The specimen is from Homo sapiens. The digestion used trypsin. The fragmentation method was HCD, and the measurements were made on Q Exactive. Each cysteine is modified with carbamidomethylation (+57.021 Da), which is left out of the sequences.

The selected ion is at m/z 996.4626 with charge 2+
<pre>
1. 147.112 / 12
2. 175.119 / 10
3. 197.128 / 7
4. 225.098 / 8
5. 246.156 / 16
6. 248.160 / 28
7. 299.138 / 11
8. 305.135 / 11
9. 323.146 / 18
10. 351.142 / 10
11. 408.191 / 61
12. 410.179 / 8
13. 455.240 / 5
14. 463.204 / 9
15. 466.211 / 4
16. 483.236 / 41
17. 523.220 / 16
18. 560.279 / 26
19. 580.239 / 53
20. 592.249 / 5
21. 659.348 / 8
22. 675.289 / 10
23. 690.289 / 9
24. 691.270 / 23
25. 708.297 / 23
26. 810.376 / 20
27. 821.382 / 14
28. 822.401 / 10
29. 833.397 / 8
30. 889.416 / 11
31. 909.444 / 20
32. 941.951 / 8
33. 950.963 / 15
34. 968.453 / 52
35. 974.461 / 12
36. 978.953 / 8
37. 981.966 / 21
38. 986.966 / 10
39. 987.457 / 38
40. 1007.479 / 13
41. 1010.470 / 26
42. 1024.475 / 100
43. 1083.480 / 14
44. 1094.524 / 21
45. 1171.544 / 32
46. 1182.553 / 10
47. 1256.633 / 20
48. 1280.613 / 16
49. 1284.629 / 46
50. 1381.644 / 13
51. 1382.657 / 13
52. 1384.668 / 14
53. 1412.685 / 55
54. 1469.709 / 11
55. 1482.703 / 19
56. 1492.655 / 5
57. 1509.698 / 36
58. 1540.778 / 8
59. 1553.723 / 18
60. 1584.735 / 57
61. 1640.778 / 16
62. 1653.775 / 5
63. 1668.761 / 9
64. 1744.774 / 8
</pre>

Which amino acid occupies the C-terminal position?
The residue is lysine (K).

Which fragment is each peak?
147.11: y1 +K
248.16: y2 +T
408.19: y3 +C
523.22: y4 +D
580.24: y5 +G
708.30: y6 +Q
821.38: y7 +L
968.45: y8 +F
1083.48: y9 +D
1182.55: y10 +V
1509.70: y13 +PTE
833.40: y14^2 +R
483.24: b3 +YYR
810.38: b6 +PTE
909.44: b7 +V
1024.48: b8 +D
1171.54: b9 +F
1284.63: b10 +L
1412.69: b11 +Q
1469.71: b12 +G
1584.74: b13 +D
1744.77: b14 +C
690.29: y6-H2O
691.27: y6-NH3
1492.66: y13-NH3
466.21: b3-NH3
299.14: a2
455.24: a3
1256.63: a10
987.46: p-H2O^2

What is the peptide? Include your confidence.
* YYRPTEVDFLQGDCTK: 99%

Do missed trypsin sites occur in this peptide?
Zero missed sites.

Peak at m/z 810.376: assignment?
The ion b6 accounts for m/z 810.376: the first 6 residues (YYRPTE), charge 1+.

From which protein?
GDP-mannose 4,6 dehydratase (GMDS, O60547), residues 323 to 338.

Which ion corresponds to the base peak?
m/z 1024.475 is labelled b8, which refers to the first 8 residues (YYRPTEVD), charge 1+.